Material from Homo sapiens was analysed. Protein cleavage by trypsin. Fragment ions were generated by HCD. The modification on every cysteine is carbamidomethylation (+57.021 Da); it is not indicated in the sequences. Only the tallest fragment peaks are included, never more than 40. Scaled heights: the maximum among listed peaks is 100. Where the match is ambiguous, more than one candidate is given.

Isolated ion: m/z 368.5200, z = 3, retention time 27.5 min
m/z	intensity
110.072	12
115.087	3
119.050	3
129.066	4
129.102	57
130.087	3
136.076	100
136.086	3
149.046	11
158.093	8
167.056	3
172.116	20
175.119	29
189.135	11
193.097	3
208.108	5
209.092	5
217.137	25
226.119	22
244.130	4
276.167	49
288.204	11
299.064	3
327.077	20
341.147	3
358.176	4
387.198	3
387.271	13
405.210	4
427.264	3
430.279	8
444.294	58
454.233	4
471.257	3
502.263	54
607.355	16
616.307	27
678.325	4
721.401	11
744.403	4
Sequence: MLDKNPETR
How sure: good, 90%
Monoisotopic mass: 1102.5441 Da; Precursor error: -5.4 ppm; Bond coverage: 6 of 8; Protein's organism: Homo sapiens; Observed mass: 1102.538 Da; Order taken from the database: M1-D3
Annotated peaks: 158.093 -> y1-NH3 | 175.119 -> y1 | 217.137 -> a2 | 276.167 -> y2 | 341.147 -> int. NPE | 358.176 -> int. DKN | 387.198 -> y3-H2O | 405.210 -> y3 | 471.257 -> int. LDKN | 502.263 -> y4 | 616.307 -> y5 | 744.403 -> y6